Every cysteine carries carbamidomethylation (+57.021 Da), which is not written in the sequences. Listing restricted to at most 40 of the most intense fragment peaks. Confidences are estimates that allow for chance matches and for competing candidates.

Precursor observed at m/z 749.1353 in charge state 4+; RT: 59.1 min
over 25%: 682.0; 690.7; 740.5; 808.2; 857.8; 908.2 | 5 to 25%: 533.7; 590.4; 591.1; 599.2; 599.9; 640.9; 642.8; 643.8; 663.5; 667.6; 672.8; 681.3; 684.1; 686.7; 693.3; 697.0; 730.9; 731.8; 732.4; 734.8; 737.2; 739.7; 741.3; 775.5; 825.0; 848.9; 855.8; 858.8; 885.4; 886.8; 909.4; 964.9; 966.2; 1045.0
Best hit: LTGHIGPVMCLTVTQTSNQHDLVVTGSK 90%
Monoisotopic mass: 2992.5110 Da
Mass error: +0.4 ppm
Matched intensity: 40%
Protein: Kinesin-like protein KIF21B (Kif21b, Q9QXL1)
Labelled peaks:
mz,ion
808.2,y15^2+
908.2,y17^2+ or y25^3+
690.7,b13^2+
857.8,y16^2+
964.9,y18^2+
640.9,b12^2+
590.4,y6
775.5,b8

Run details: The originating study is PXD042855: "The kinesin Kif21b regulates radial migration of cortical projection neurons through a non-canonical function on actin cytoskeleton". The sample was taken from Mus musculus. Experimental condition: material: brain cortex; time: embryonic day 18. Digested with trypsin. MS instrument: Orbitrap Exploris 480 | fragmentation: CID. Fragment masses are of low resolution, good to about 0.5 m/z.